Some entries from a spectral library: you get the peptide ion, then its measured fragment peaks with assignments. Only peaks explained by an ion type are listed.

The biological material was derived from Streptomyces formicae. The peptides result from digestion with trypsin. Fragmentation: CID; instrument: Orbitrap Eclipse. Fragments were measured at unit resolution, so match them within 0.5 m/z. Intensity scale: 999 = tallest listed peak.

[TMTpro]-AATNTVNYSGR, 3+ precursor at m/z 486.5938
232.1	78	y2
319.2	59	y3
382.2	224	b5 2+
422.8	821	b6-H2O 2+
431.8	601	b6 2+
481.0	225	parent-H2O 3+
482.3	143	y4
596.3	999	y5
597.3	513	y5 13C
662.3	90	b4
695.5	75	y6
763.4	97	b5
Chance of being right: 99%

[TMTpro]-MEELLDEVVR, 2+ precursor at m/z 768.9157
373.2	108	y3
408.2	53	a1
436.2	136	b1
502.3	838	y4
565.3	100	b2
617.3	72	y5
694.3	214	b3
730.3	75	y6
759.9	137	parent-H2O 2+
807.4	182	b4
843.5	174	y7
920.5	172	b5
972.5	159	y8
1035.5	999	b6
1036.5	116	b6 13C
1101.6	286	y9
1164.5	336	b7
1165.3	49	b7 13C
1263.6	160	b8
1362.7	192	b9
Chance of being right: 99%

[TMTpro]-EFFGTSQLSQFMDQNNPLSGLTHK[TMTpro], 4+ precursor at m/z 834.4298
451.3	364	y1
578.9	185	y8 2+
636.3	391	y14 3+ or y9 2+
692.9	508	y10 2+
707.7	235	y16 3+
757.0	249	y11 2+
814.5	562	y12 2+
880.0	999	y13 2+
886.5	214	b5
911.9	245	b13 2+
954.0	580	y14 2+
1018.0	251	y15 2+
1061.0	449	y16 2+
1101.6	216	b7
1214.6	220	b8
Chance of being right: 99%